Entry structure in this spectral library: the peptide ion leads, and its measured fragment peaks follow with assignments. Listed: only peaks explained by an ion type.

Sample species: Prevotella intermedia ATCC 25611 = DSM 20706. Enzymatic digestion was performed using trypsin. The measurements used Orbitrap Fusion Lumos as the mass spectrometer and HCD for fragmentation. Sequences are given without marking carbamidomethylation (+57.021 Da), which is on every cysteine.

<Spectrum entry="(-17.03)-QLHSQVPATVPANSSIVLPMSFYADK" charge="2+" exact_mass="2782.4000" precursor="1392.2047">
<productMz>110.0706 147.1121 262.1389 283.1393 333.1754 334.1868 362.1812 421.2202 431.2021 449.2132 452.2243 466.2398 496.2396 549.2773 559.2613 570.2877 577.2717 626.2640 643.3068 648.3450 658.3294 676.3399 730.3397 844.4297 927.4666 940.4199 945.4803 958.4323 1026.5348 1044.5475 1071.5166 1170.5853 1283.6692 1326.6852 1370.6989 1457.7203 1739.8650 1825.9797 1838.9257</productMz>
<rel_int>0.03 0.02 0.04 0.03 0.04 0.04 0.19 0.02 0.05 0.15 0.03 0.12 0.09 0.10 0.38 0.05 0.87 0.03 0.04 0.25 0.05 1.00 0.06 0.06 0.10 0.04 0.04 0.61 0.19 0.10 0.20 0.10 0.03 0.02 0.04 0.03 0.23 0.03 0.04</rel_int>
<annotation>"immonium H" "y1" "y2" "int(PAN)" "y3" "a3" "b3" "a4" "b4-H2O" "b4" "int(HSQV)" "int(LHSQ)" "y4" "a5" "b5-H2O" "int(PANSSI)" "b5" "int(PMSFY)" "y5" "a6" "b6-H2O" "b6" "y6" "b8" "b9-H2O" "y8-H2O" "b9" "y8" "b10-H2O" "b10" "y9" "y10" "y11" "b13" "y12" "y13" "y16" "b18" "y17"</annotation>
</Spectrum>
Confidence: 99%